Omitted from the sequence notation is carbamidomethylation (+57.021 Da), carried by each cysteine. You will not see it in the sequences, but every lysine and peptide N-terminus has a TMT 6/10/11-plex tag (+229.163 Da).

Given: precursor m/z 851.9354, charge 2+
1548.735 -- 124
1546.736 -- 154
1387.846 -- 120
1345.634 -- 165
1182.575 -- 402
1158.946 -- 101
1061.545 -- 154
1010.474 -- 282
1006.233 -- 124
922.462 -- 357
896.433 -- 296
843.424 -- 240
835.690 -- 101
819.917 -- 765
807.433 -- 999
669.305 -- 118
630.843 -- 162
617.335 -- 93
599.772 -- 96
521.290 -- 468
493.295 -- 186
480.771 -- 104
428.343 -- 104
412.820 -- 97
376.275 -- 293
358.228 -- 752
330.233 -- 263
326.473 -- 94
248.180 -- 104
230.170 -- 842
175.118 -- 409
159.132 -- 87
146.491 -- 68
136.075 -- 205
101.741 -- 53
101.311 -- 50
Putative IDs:
1. QYPYN[Deamidated]NLYLER [0.99]
Formula: C76[13C]4H116N17[15N]O23 | Explained intensity: 65% | Protein: Complex I-ASHI (NMRK1, A0ABI7YWV1) | Position in protein: 205-215 | Precursor neutral mass: 1701.856 Da | Stretches of unproven order: P3-Y4, L7-E10
Peaks accounted for:
imm. Y: 136.075
y1: 175.118
tag ion: 230.170
a1: 330.233
b1: 358.228
a2: 493.295
b2: 521.290
y6: 807.433
parent-NH3++: 843.424
b5: 896.433
y7: 922.462
b6: 1010.474
y9: 1182.575
y10: 1345.634

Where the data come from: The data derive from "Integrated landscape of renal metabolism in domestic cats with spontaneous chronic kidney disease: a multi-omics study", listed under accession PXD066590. Species of origin: Felis catus. Recorded for this sample: material: kidney cortex. Protease: trypsin. Data acquired on Orbitrap Fusion Lumos.